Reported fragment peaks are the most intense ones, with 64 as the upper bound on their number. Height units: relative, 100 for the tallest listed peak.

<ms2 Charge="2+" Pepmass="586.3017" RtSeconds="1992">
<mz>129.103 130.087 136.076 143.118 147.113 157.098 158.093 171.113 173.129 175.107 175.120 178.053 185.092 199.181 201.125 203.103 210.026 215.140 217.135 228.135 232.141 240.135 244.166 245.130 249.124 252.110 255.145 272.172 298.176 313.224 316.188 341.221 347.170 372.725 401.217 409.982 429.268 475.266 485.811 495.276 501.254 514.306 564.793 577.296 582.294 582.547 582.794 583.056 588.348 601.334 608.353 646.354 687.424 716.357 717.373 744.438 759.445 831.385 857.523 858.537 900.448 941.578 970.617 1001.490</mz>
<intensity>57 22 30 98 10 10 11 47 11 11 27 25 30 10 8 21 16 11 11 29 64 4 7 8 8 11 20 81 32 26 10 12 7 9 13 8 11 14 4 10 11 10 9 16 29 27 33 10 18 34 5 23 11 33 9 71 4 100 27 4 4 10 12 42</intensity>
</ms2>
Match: GLGIDDSLEPR, almost certain
Modified residues: none; Monoisotopic mass: 1170.5881 Da; Intensity explained: 45%; Cleavages seen: 9 of 10; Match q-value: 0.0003; Protein match: RuvB-like helicase 2 (rvb2, Q54UW5); Location: 26-36; Measured neutral mass: 1170.589 Da; Order not shown by the fragments: G1-L2
What each peak is: a2 (143.118), y1-NH3 (158.093), b2 (171.113), int SL-CO (173.129), y1 (175.120), int SL (201.125), b3 (228.135), y2-NH3 (255.145), y2 (272.172), a4 (313.224), b4 (341.221), y3 (401.217), y9^2+ (501.254), y4 (514.306), parent-H2O^2+ (577.296), y5 (601.334), y6 (716.357), y7 (831.385), b9 (900.448), y9 (1001.490)
Likely interfering peptide: TTLLGVLKDGR (2+, m/z 586.85): b2 (203.103), y2 (232.141), b3 (316.188), y3 (347.170), y4 (475.266), y5 (588.348), y7 (744.438), y8 (857.523), b9 (941.578)

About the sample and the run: The sample originates from Dictyostelium discoideum. Recorded for this sample: strain: AX3; genotype: wild type; treatment: immunoprecipitation with anti-O-Ser-fucose antibody; extract: anti-FOS immunoprecipitate. Protein digestion was performed with trypsin. Acquisition: HCD on Q Exactive Plus.